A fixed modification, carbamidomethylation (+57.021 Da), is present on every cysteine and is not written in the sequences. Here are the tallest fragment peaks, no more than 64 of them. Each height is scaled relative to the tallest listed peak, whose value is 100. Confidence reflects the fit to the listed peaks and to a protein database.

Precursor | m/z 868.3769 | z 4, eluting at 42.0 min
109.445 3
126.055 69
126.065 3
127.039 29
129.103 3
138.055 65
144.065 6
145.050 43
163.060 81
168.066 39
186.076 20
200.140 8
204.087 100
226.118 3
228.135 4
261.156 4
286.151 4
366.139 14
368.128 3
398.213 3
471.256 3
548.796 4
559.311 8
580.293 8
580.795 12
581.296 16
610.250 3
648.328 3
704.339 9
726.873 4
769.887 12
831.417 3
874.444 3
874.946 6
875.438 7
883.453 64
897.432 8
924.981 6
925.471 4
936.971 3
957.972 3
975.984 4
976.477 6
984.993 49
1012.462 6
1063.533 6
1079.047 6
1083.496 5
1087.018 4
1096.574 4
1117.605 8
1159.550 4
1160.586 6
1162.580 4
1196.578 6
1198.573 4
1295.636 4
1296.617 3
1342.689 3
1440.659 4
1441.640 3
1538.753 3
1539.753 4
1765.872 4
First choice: N(+1702.58)ISGVVLADHSGAFHNK selected as M+2, highly likely
Share of listed intensity explained: 51%
Cleavages seen: 8 of 16
Protein match: Nicastrin (NCSTN, Q92542)
Taxon: Homo sapiens
Order taken from the database: N1-I2, S3-V5, H10-F14, N16-K17
Peak labels:
109.445 3 ?
126.055 69 ?
126.065 3 ?
127.039 29 ?
129.103 3 y1-H2O
138.055 65 ox HexNAc fragment
144.065 6 ox HexNAc fragment
145.050 43 ?
163.060 81 ?
168.066 39 ox HexNAc-2H2O
186.076 20 ox HexNAc-H2O
200.140 8 a2
204.087 100 ox HexNAc
226.118 3 ?
228.135 4 b2
261.156 4 y2
286.151 4 ?
366.139 14 ox HexHexNAc
368.128 3 ?
398.213 3 y3
471.256 3 b5
548.796 4 ?
559.311 8 ?
580.293 8 ?
580.795 12 ?
581.296 16 ?
610.250 3 ?
648.328 3 y12²⁺
704.339 9 ?
726.873 4 ?
769.887 12 y15²⁺
831.417 3 ?
874.444 3 ?
874.946 6 ?
875.438 7 ?
883.453 64 Y0²⁺
897.432 8 y8
924.981 6 ?
925.471 4 ?
936.971 3 ?
957.972 3 ?
975.984 4 ?
976.477 6 ?
984.993 49 Y1²⁺
1012.462 6 y9
1063.533 6 ?
1079.047 6 ?
1083.496 5 y10
1087.018 4 ?
1096.574 4 ?
1117.605 8 ?
1159.550 4 ?
1160.586 6 ?
1162.580 4 ?
1196.578 6 y11
1198.573 4 ?
1295.636 4 y12
1296.617 3 ?
1342.689 3 ?
1440.659 4 ?
1441.640 3 ?
1538.753 3 ?
1539.753 4 ?
1765.872 4 ?

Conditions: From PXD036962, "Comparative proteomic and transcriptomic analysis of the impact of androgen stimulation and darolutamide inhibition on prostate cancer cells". The material is from Homo sapiens. Sample details: strain: VCaP; material: prostate cancer cell line. Proteins were proteolysed with trypsin. Measured on Q Exactive Plus (HCD).